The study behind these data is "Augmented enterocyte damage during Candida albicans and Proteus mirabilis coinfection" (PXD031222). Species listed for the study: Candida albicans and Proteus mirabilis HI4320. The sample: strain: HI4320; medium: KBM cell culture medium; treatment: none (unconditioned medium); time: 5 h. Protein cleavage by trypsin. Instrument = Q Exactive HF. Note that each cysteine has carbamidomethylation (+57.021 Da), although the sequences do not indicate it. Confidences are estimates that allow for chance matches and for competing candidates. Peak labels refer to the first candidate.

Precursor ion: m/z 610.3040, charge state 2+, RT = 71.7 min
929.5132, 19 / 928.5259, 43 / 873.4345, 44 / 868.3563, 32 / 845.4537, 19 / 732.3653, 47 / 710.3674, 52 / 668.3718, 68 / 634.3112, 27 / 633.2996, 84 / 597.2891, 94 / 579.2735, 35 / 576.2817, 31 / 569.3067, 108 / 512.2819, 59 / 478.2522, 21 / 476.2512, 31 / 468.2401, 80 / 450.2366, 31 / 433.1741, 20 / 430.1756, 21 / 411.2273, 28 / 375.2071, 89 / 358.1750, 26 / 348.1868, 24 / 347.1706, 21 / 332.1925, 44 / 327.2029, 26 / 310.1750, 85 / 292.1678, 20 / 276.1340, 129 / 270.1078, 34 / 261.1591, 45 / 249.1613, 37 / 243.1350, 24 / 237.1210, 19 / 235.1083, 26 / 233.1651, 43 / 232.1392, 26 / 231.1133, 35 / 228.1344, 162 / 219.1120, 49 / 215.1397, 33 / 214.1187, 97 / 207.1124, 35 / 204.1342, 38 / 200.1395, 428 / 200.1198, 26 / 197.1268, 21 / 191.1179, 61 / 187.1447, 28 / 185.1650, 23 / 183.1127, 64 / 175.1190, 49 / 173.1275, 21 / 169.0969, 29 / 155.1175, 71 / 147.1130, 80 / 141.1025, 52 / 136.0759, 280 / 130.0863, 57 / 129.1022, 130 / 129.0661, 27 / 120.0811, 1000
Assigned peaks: 120.0811 immonium F, 129.0661 b2, 129.1022 y1-H2O, 130.0863 y1-NH3, 136.0759 immonium Y, 147.1130 y1, 191.1179 int AF-CO, 207.1124 int AY-CO, 215.1397 int IE-CO, 219.1120 int AF, 235.1083 int AY, 243.1350 int IE, 276.1340 b3, 292.1678 y2-H2O, 310.1750 y2, 347.1706 b4, 411.2273 y3, 450.2366 y4-H2O, 468.2401 y4, 579.2735 y5-H2O, 597.2891 y5, 710.3674 y6, 873.4345 y7
What it could be:
1. GAFAYIEGTYK: 99%
PTMs: none | Backbone bonds with an ion: 9 of 10 | From protein: Outer-membrane lipoprotein LolB (lolB, B4EVR5) | Precursor neutral mass: 1218.593 Da